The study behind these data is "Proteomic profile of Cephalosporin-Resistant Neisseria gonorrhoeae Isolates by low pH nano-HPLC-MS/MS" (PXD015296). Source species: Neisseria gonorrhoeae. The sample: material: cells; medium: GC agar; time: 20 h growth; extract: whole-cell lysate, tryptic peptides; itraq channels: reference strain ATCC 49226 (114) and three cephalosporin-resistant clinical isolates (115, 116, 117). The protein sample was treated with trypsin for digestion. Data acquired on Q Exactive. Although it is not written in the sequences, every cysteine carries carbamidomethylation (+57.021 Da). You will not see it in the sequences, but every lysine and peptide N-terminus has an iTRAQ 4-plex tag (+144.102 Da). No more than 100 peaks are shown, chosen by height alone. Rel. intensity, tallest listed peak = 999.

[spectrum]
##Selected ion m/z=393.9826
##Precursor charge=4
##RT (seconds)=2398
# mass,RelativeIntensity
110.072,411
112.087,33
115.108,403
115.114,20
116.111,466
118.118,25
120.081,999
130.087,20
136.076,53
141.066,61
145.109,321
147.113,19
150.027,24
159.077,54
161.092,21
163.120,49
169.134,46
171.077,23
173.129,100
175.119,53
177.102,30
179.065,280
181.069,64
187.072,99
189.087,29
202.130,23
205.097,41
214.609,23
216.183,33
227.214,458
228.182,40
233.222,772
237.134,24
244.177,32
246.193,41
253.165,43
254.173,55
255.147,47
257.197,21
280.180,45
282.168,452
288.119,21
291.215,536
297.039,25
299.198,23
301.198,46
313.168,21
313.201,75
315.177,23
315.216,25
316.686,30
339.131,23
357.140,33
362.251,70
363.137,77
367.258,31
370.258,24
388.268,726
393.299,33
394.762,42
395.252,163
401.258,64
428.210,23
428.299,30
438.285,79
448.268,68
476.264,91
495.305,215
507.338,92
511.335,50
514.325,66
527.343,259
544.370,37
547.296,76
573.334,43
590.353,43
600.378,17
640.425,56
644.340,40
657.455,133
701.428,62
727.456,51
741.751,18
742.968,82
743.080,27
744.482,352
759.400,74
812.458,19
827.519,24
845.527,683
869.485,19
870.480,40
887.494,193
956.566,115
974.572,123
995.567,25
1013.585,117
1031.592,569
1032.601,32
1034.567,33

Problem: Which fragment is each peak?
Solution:
291.215  y1 +K
388.268  y2 +P
544.370  y3 +R
657.455  y4 +I
744.482  y5 +S
845.527  y6 +T
974.572  y7 +E
1031.592  y8 +G
282.168  b1 +H
370.258  y2-H2O
527.343  y3-NH3
640.425  y4-NH3
727.456  y5-NH3
827.519  y6-H2O
956.566  y7-H2O
1013.585  y8-H2O
254.173  a1
367.258  a2
514.325  a3
159.077  int. GE-CO
161.092  int. TS-CO
171.077  int. TS-H2O
177.102  int. FG-CO
187.072  int. GE
189.087  int. TS
205.097  int. FG
288.119  int. GET
110.072  Imm-H
112.087  Imm-R-NH3
120.081  Imm-F
145.109  cleaved tag
115.108  reporter ion
115.114  reporter ion
116.111  reporter ion
1032.601  y8 isotope

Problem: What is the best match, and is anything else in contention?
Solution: HIFGETSIRPK, probability 0.99

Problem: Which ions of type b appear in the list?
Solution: b1.

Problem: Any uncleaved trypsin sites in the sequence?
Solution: Missed sites: 0.

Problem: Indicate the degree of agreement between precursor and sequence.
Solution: Error -0.9 ppm vs. calculated m/z 393.9830.

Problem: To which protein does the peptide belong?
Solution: HPr kinase/phosphorylase (hprK, Q5F9S6), residues 216 to 226.